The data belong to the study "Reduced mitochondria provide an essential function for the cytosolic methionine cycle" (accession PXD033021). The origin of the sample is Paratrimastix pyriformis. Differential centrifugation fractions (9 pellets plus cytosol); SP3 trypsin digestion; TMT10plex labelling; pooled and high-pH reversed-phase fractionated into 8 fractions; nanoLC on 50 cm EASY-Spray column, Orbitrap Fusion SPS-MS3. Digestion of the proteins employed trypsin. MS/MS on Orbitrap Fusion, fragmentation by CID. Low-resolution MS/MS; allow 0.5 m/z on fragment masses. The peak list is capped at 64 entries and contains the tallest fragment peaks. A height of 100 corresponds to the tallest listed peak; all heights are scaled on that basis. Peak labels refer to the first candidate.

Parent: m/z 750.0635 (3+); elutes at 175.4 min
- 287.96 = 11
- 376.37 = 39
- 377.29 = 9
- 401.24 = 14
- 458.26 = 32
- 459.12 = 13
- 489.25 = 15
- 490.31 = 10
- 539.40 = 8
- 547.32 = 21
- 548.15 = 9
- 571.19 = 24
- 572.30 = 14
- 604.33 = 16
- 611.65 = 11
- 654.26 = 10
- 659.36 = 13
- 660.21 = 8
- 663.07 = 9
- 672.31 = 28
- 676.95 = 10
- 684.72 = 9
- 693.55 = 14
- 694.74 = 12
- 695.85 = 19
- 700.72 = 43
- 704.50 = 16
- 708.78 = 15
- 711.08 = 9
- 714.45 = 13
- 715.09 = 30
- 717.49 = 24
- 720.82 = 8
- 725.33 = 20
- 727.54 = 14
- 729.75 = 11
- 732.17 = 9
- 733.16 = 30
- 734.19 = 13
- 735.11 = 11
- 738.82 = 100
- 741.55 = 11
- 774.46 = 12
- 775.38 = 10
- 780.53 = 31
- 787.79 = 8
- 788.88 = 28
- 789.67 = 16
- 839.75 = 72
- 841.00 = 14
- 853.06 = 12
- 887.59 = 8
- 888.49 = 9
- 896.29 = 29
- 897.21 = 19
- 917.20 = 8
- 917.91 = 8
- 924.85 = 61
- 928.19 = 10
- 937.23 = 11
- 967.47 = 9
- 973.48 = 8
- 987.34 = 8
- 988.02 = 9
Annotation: y1 +K(tmt) at 376.37; y2 +L at 489.25; y3 +D at 604.33; y4 +E at 733.16; y6 +AY at 967.47; y11^2+ at 695.85; y13^2+ +AD at 788.88; y14^2+ +T at 839.75; y16^2+ +GI at 924.85; b2 +(ac)-MN at 287.96; b3 +L at 401.24; b4 +G at 458.26; b5 +I at 571.19; b6 +T at 672.31; b14^2+ at 676.95; b6-H2O at 654.26; b7-H2O at 725.33; y5 or y15^2+ at 896.29; y1 iso1 at 377.29; b4 iso1 at 459.12; y4 iso1 at 734.19
Possible peptides:
1. (ac)-MNLGITADPAALAAYEDLK(tmt) | 99%
Modified residues: acetylation on the N-terminus and a TMT 6/10/11-plex tag on K19; Chemical formula: C97[13C]4H163N22[15N]O32S; Monoisotopic mass: 2247.1660 Da; Precursor error: +1.2 ppm; Explained intensity: 43%; Cleavages seen: 12 of 18; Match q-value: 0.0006; Species: Paratrimastix pyriformis